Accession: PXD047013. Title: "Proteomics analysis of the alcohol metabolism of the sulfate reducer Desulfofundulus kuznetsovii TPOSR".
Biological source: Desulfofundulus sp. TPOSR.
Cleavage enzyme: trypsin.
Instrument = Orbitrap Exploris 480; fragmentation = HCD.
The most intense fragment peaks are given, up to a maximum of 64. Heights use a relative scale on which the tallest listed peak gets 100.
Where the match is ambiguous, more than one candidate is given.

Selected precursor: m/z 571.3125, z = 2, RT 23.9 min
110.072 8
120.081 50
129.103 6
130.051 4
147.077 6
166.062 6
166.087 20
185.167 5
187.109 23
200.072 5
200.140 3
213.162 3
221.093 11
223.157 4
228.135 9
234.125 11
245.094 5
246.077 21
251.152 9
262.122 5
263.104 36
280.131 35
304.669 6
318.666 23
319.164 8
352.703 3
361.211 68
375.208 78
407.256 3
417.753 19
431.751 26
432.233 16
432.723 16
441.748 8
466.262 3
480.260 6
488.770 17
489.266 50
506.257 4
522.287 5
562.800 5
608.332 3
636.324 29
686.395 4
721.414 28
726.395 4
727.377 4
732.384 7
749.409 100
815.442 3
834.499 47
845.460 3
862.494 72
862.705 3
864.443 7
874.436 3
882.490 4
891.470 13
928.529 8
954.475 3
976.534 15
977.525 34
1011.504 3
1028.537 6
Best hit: IHRDNLINF 99%
Elemental formula: C51H80N16O14 | Monoisotopic mass: 1140.6040 Da | Matched intensity: 64% | Cleavages seen: 8 of 8 | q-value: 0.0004 | Peptide ends: one end was not made by the enzyme
Peak labels:
166.087 y1
280.131 y2
891.470 y7
1028.537 y8
251.152 b2
407.256 b3
522.287 b4
636.324 b5
318.666 b5^2
749.409 b6
375.208 b6^2
862.494 b7
431.751 b7^2
976.534 b8
488.770 b8^2
262.122 y2-18
263.104 y2-17
1011.504 y8-17
506.257 y8-17^2
732.384 b6-17
845.460 b7-17
480.260 b8-17^2
223.157 a2
608.332 a5
721.414 a6
834.499 a7
562.800 p-17^2
200.140 internal-NL-28
228.135 internal-NL
110.072 immonium H
120.081 immonium F